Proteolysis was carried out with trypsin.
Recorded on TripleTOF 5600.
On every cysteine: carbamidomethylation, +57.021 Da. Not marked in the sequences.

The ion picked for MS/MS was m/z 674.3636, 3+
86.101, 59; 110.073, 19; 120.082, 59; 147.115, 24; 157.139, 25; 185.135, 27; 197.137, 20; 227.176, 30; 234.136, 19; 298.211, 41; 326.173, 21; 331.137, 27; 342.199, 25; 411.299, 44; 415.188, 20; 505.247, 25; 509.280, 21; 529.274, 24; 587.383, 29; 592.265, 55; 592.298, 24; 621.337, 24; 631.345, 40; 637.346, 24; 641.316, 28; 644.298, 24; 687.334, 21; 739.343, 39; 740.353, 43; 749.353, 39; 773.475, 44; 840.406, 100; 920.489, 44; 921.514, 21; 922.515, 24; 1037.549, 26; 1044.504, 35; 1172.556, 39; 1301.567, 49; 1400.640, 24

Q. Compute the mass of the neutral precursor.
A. Neutral mass: 2020.069 Da; formula: (m/z − 1.00728) × 3.

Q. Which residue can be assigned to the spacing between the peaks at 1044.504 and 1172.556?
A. Delta = 128.052; match: glutamine (Q) (residue mass 128.059).

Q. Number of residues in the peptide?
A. It contains 18 residues.

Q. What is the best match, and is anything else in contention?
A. ALLLLPVEQGFTFSGICR
P(correct): 99%
Could also be: none found

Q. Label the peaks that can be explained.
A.
- 840.406: y7
- 120.082: immonium F
- 411.299: b4
- 740.353: y13-H2O^2
- 298.211: b3
- 749.353: y13^2
- 739.343: y6
- 1172.556: y10
- 1044.504: y9
- 505.247: y4
- 592.298: y5
- 1400.640: y12
- 326.173: internal PVE